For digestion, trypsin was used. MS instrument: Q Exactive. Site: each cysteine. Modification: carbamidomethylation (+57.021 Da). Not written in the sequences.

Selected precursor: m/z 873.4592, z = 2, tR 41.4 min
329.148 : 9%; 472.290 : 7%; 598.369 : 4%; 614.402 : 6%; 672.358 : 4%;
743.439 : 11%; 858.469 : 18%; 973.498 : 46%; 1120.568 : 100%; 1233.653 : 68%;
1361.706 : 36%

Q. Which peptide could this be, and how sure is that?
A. ALAEQLFDDENLLVR (99%)

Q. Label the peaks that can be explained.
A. 329.148: int AEQ, 614.402: y5, 672.358: y11-H2O++, 743.439: y6, 858.469: y7, 973.498: y8, 1120.568: y9, 1233.653: y10, 1361.706: y11

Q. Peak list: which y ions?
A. y5, y6, y7, y8, y9, y10 and y11.

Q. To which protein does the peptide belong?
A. Chaperone protein ClpB1 (CLPB1, P42730), residues 618 to 632; number of other genes with the same peptide: 1.

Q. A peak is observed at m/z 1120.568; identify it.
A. That's y9 at m/z 1120.568, in other words the last 9 residues (FDDENLLVR), charge 1+.